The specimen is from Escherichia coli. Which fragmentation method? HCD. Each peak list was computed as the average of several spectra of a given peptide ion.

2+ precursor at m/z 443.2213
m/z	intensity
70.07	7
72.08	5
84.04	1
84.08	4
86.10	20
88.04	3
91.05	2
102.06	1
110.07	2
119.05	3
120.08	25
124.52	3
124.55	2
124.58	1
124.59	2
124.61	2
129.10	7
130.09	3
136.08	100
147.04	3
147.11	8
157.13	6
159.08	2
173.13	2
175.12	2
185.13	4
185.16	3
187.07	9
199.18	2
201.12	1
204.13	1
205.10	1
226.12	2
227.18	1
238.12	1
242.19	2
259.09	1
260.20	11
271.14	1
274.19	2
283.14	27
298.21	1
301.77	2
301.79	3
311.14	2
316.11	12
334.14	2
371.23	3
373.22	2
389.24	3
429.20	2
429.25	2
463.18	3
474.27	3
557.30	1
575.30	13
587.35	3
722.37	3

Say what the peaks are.
147.11 is y_1, 260.20 is y_2, 389.24 is y_3, 575.30 is y_5, 722.37 is y_6, 311.14 is b_2, 129.10 is y_1-18, 130.09 is y_1-17, 242.19 is y_2-18, 371.23 is y_3-18, 283.14 is a_2, 159.08 is internal GE-28, 187.07 is internal GE, 205.10 is internal FG, 259.09 is internal EE, 316.11 is internal GEE, 334.14 is internal FGE, 429.20 is internal GEEL, 463.18 is internal FGEE, 84.04 is E-18 immonium, 84.08 is K-17 immonium, 86.10 is L/I immonium, 102.06 is E immonium, 120.08 is F immonium, 136.08 is Y immonium

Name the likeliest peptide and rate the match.
YFGEELK (confidence 99%)

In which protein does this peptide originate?
Protein/nucleic acid deglycase 1 (hchA, P31658), residues 230 to 236.